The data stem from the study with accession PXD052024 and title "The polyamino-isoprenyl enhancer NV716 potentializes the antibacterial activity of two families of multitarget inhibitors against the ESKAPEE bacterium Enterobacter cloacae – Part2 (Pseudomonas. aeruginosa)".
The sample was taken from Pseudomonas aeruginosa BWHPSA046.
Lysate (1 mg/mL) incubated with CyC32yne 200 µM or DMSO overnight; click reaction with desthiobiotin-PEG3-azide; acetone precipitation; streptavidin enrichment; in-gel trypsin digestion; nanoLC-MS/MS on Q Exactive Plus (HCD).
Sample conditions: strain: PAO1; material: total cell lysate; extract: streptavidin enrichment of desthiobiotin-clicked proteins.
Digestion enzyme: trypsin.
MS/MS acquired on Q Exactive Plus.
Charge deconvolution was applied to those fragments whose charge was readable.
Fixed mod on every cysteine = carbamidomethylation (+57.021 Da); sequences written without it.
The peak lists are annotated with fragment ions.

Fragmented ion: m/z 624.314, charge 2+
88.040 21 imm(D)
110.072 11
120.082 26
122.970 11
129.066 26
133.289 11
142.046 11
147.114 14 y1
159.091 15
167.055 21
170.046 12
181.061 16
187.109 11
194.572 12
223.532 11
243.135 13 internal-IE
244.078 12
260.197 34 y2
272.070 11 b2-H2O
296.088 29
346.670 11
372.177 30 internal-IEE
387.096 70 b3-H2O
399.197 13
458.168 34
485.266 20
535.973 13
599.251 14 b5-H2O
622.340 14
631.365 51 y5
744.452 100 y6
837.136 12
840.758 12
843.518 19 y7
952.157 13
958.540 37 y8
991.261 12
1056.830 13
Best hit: ECDVIEEILK
P(correct): 0.99
Not ruled out: n/a
Modified residues: only the fixed ones
Formula: C53H90N12O20S
Calculated monoisotopic mass: 1246.6115 Da
Matched intensity: 51%
Bonds covered: 6 of 9
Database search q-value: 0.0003
Order taken from the database: E1-C2, E6-I8